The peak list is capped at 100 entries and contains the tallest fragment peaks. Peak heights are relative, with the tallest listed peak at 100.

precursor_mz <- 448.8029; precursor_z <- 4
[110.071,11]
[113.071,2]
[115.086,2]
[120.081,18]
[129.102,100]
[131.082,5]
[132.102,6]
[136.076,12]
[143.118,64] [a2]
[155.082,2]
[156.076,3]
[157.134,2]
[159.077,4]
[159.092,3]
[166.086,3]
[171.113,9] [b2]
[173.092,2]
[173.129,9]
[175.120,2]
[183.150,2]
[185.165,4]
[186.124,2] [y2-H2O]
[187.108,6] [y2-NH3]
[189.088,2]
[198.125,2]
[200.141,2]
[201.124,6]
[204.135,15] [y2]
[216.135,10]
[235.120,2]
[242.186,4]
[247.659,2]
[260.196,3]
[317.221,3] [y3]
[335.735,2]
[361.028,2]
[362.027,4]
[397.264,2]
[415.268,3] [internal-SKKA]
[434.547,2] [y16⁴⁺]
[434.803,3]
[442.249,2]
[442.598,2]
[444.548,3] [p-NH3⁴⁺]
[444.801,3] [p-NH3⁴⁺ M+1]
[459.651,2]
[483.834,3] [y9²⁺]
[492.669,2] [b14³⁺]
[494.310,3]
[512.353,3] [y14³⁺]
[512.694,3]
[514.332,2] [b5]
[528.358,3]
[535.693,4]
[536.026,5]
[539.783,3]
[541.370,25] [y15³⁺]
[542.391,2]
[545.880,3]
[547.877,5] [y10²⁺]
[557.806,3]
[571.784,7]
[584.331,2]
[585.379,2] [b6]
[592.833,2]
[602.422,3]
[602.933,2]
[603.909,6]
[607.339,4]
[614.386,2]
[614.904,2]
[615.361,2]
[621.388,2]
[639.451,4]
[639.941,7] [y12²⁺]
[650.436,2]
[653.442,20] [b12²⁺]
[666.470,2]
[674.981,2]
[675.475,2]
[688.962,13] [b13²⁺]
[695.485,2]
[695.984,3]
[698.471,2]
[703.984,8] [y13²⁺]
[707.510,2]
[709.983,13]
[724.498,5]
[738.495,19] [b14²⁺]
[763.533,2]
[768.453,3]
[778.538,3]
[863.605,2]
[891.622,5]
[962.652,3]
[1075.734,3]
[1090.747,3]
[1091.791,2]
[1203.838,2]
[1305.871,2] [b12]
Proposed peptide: GISKKAIKLRPIAVIKG (near certain, 99%)
PTMs: none; Precursor error: +0.2 ppm; Intensity explained: 37%; Bond coverage: 12 of 16; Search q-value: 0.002; Protein: RNA-splicing ligase RtcB homolog (RTCB, Q9Y3I0); Protein's organism: Homo sapiens; Residues the ladder does not order: L9-I12, K16-G17

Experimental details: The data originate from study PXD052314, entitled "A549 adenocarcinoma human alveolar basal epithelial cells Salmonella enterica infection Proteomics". Species in the dataset: Escherichia coli and Homo sapiens. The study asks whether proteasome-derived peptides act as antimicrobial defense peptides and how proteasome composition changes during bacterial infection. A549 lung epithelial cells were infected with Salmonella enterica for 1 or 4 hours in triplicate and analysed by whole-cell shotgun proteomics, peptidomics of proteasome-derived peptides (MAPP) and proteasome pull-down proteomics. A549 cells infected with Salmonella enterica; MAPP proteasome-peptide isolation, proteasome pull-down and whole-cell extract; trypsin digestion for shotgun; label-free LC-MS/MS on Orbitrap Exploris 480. Conditions of this sample: strain: A549; material: cells. The spectra come from peptides that were not subjected to protease digestion. Acquisition: HCD on Orbitrap Exploris 480.